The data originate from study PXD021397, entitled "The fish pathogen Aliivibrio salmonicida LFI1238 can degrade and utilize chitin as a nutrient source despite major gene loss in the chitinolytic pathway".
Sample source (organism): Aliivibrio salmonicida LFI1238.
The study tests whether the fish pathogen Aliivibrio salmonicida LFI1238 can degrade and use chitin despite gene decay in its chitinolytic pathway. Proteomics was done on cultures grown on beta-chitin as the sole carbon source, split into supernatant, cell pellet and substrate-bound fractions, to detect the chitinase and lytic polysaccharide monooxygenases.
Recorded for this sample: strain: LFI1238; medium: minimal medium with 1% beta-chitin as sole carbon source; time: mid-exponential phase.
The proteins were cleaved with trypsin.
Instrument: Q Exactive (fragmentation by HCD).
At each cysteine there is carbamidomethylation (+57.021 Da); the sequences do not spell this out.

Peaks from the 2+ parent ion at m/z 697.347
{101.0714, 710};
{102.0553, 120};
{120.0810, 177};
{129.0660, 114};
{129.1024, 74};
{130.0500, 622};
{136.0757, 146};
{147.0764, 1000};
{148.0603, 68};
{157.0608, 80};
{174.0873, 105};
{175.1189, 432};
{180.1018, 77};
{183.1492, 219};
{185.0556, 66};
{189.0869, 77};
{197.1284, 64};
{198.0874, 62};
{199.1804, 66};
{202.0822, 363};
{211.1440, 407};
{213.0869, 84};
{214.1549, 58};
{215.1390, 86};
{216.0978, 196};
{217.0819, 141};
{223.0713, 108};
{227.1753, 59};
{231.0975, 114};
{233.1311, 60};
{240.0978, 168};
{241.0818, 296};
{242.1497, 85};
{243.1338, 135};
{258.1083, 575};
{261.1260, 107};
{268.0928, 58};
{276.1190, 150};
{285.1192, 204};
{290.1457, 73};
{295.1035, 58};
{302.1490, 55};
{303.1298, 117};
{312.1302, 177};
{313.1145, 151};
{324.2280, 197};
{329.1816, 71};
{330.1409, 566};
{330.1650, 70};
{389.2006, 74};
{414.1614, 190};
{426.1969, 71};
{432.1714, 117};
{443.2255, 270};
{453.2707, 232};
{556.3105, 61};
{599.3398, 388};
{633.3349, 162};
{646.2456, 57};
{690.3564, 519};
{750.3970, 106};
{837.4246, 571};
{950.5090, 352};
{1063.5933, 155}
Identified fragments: y1 +Q = 147.0764, y2 +E = 276.1190, y3 +L = 389.2006, y5 +PL = 599.3398, b2 +SN = 202.0822, b3 +T = 303.1298, b4 +E = 432.1714, y1-H2O = 129.0660, y1-NH3 = 130.0500, y2-H2O = 258.1083, b2-NH3 = 185.0556, b3-H2O = 285.1192, b4-H2O = 414.1614, a2 = 174.0873, internal PLL = 324.2280, internal EIS = 330.1650, internal PLLE = 453.2707, Imm-Q = 101.0714, Imm-E = 102.0553, Imm-Y = 136.0757
Possible peptides: {"SNTEISYPLLEQ": 0.99}
Mods: none; Molecular formula: C61H96N14O23; Calculated monoisotopic mass: 1392.6773 Da; Backbone bonds with an ion: 7 of 11; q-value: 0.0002; Protein: Periplasmic chaperone PpiD (VSAL_I0823, B6EHK8); Protein's organism: Aliivibrio salmonicida; Observed mass: 1392.679 Da; Order taken from the database: S1-N2, I5-Y7, P8-L9
Apparently also in the isolation window: NSQLLFGPFVDR (2+), giving y1 = 175.1189, y2 = 290.1457, b3 = 330.1409, b4 = 443.2255, b5 = 556.3105, y5 = 633.3349, y6 = 690.3564, y7 = 837.4246, y8 = 950.5090, y9 = 1063.5933